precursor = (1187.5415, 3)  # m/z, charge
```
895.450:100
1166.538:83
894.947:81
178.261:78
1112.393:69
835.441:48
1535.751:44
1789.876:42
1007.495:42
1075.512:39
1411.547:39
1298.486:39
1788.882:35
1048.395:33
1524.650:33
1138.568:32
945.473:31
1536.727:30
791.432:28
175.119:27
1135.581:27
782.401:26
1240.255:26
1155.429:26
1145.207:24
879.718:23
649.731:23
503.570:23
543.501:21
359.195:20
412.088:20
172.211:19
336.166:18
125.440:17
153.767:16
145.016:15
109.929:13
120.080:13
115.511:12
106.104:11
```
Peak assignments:
- y1, 175.119
- y7, 835.441
- y9, 1007.495
- y10, 1135.581
- y14, 1535.751
- y17, 1788.882
- y17^2+, 894.947
- y18^2+, 945.473
- y20^2+, 1075.512
- b10, 1112.393
- b11, 1298.486
- b11^2+, 649.731
- b12, 1411.547
- b13, 1524.650
- b10-CH4SO, 1048.395
- y17^2+ 13C, 895.450
- y17 13C, 1789.876
Top hit: DM(+15.99)GGRDEGYDWLIM(+15.99)TPGVGLDDKGDALGQQYR - probable
Mods: oxidation on M2 and oxidation on M14
Precursor error: +1.2 ppm
Share of listed intensity explained: 56%
Bond coverage: 11 of 31
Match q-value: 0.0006
Measured neutral mass: 3559.603 Da

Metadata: Conditions of this sample: organism: Saccharomyces cerevisiae. The peptides come from proteins digested with trypsin. Dissociation method: HCD.